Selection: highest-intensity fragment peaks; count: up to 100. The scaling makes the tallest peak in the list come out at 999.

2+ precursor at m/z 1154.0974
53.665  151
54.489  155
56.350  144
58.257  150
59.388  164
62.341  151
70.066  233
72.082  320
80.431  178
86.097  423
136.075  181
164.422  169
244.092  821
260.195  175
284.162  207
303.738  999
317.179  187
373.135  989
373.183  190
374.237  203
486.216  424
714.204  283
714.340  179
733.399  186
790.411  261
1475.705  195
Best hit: NEELSTLIYAIGGGVGPDFNIK
P(correct): 90%
PTMs: none
Chemical formula: C104H163N25O34
Theoretical neutral mass: 2306.1794 Da
Explained intensity: 52%
Bond coverage: 6 of 21
Species: Fructobacillus tropaeoli
Order not fixed by the main ion series: N1-E2, S5-V15, G16-F19, I21-K22
Matched peaks:
m/z 260.195: y2
m/z 374.237: y3
m/z 790.411: y7
m/z 244.092: b2
m/z 373.135: b3
m/z 486.216: b4
m/z 70.066: immonium P
m/z 72.082: immonium V
m/z 86.097: immonium L/I
m/z 136.075: immonium Y

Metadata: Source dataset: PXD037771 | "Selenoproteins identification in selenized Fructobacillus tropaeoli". Source organism: Fructobacillus tropaeoli. Proteins were cut into peptides with trypsin. Acquired on Q Exactive HF with HCD.